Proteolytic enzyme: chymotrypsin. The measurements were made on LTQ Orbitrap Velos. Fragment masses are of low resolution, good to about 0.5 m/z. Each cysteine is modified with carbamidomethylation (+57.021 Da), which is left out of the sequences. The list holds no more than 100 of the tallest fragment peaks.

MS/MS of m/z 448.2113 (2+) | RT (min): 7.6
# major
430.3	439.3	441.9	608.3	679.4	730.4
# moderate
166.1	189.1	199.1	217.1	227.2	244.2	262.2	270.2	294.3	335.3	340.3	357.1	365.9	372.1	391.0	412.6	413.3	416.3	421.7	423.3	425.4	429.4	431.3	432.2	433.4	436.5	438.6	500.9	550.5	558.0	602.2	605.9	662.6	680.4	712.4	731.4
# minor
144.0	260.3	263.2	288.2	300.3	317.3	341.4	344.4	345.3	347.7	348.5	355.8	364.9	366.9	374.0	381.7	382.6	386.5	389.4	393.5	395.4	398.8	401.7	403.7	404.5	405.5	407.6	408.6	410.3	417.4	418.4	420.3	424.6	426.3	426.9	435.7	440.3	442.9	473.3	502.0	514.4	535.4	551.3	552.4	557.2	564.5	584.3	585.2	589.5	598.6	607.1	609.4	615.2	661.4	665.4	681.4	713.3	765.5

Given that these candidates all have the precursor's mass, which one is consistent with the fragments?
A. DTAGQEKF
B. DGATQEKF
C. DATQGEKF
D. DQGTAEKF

DTAGQEKF, option A. How many b and y ions match? 15 for A, 11 for B, 11 for C and 10 for D.

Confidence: 0.99
Identified fragments: 166.1 is y1, 189.1 is a2, 199.1 is b2-H2O, 217.1 is b2, 270.2 is b3-H2O, 288.2 is b3, 294.3 is y2, 365.9 is b7++, 423.3 is y3, 439.3 is precursor-H2O++, 473.3 is b5, 584.3 is b6-H2O, 602.2 is b6, 608.3 is y5, 609.4 is y5 isotope, 661.4 is y6-H2O, 679.4 is y6, 680.4 is y6 isotope, 712.4 is b7-H2O, 730.4 is b7, 731.4 is b7 isotope